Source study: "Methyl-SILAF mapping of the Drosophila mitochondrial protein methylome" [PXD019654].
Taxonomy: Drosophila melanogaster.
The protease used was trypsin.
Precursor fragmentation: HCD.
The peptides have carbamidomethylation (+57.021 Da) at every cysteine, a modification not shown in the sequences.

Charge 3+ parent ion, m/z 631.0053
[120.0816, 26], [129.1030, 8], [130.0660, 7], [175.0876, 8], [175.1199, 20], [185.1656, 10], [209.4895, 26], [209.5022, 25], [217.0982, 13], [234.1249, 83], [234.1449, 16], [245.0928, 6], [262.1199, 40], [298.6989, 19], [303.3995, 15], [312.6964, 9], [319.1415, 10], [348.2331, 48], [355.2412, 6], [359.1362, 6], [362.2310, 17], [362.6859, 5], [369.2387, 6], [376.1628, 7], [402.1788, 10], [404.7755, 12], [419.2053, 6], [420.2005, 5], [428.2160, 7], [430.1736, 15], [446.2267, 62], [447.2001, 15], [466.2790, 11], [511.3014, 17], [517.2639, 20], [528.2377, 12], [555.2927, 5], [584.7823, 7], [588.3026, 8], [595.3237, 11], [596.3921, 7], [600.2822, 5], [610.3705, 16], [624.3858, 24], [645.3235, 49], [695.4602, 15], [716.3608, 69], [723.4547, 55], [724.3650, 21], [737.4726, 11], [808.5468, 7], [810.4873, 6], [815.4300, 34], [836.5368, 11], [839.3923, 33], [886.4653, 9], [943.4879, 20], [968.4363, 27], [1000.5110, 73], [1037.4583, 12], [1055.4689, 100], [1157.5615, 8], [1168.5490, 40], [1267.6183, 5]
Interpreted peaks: 1055.4689: y8, 723.4547: b6, 1168.5490: y9, 839.3923: y6, 968.4363: y7, 624.3858: b5, 724.3650: y5, 175.1199: y1, 362.2310: b6 2+, 511.3014: b4, 695.4602: a6, 1037.4583: y8-H2O, 528.2377: y8 2+, 836.5368: b7, 595.3237: y4, 466.2790: y3, 312.6964: b5 2+, 808.5468: a7, 584.7823: y9 2+, 596.3921: a5, 420.2005: y6 2+, 362.6859: y5 2+, 1267.6183: y10
Candidate: RKPEIVISEDEEYKR
Est. probability: 99%
Theoretical neutral mass: 1889.9847 Da; Mass error: +5.0 ppm; Intensity explained: 36%; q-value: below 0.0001